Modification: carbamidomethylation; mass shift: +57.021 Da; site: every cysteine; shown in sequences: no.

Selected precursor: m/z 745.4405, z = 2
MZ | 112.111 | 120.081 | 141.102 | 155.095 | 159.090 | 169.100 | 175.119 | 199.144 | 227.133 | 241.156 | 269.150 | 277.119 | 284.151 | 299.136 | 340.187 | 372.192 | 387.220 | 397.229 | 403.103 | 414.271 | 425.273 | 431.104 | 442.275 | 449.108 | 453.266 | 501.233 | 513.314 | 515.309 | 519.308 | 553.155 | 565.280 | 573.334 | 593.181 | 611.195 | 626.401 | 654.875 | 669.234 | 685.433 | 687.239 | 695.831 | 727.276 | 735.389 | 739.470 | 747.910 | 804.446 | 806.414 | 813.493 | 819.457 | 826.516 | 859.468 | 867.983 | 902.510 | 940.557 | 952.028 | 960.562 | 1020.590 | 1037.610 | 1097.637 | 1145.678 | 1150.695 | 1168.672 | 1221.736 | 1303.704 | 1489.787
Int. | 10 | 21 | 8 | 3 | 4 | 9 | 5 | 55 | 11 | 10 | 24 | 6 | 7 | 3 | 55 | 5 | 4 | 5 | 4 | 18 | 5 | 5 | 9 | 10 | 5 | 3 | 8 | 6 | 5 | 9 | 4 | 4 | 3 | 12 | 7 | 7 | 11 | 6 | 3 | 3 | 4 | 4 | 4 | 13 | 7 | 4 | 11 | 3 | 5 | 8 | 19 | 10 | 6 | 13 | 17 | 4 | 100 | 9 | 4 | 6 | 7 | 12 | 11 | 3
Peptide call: (+26)-LEALPNSLLAPLGR
Probability: 0.85
Mods: an acetaldehyde adduct on the N-terminus | Intensity explained: 41% | Backbone bonds with an ion: 9 of 13 | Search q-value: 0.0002 | Source protein: Insulin-like growth factor-binding protein complex acid labile subunit (IGFALS, P35858) | Protein positions: 494-507 | Measured neutral mass: 1488.866 Da | Order not fixed by the main ion series: L1-E2, S7-L8, P11-G13
Annotated peaks:
m/z 112.111: a(1)
m/z 175.119: y(1)
m/z 241.156: a(2)
m/z 269.150: b(2)
m/z 299.136: internal PNS
m/z 340.187: b(3)
m/z 425.273: a(4)
m/z 442.275: y(4)
m/z 453.266: b(4)
m/z 513.314: y(5)
m/z 519.308: y(10)²⁺
m/z 626.401: y(6)
m/z 826.516: y(8)
m/z 940.557: y(9)
m/z 1020.590: y(10)-NH3
m/z 1037.610: y(10)
m/z 1150.695: y(11)
m/z 1221.736: y(12)

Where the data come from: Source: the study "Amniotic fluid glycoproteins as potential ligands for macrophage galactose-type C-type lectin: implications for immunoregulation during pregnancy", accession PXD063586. Species of origin: Homo sapiens. Sample conditions: material: amniotic fluid. Proteolysis was carried out with trypsin. Measurements were performed with Orbitrap Exploris 480 as the instrument.